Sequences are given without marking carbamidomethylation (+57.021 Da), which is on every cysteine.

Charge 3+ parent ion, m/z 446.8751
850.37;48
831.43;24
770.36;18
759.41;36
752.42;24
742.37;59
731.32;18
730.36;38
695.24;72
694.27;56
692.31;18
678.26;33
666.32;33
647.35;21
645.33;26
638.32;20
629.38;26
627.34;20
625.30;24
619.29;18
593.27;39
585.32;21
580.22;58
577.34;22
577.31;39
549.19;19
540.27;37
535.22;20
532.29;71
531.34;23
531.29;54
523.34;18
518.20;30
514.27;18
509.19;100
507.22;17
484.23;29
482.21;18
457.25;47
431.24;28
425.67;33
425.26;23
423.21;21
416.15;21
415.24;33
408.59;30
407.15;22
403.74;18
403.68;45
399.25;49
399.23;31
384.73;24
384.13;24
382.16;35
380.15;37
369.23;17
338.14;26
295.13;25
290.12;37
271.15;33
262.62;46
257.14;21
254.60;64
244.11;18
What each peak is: y4-H2O 2+ (257.14) | y3-H2O (399.23) | b4 (509.19) | y4-NH3 (514.27) | y4 (531.29) | y9-NH3 2+ (540.27) | b5 (580.22) | y5-NH3 (627.34) | b6 (695.24) | y6-NH3 (742.37) | y6 (759.41)
Candidate peptides:
- (pyro)-QMHEADLNELR [probable, 90%]
Modified residues: cyclisation to pyroglutamate on the N-terminus
Molecular formula: C55H87N17O20S
Mass error: +0.1 ppm
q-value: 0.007
Precursor neutral mass: 1337.603 Da
Stretches of unproven order: Q1-E4, N8-R11

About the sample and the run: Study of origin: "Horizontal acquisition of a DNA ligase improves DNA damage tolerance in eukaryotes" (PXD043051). The sample under study is from Adineta vaga. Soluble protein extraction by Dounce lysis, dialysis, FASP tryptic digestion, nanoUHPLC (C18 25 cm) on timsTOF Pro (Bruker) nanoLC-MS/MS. Sample conditions: material: whole animal soluble protein extract. Proteins were digested with trypsin. Mass spectrometer: timsTOF Pro.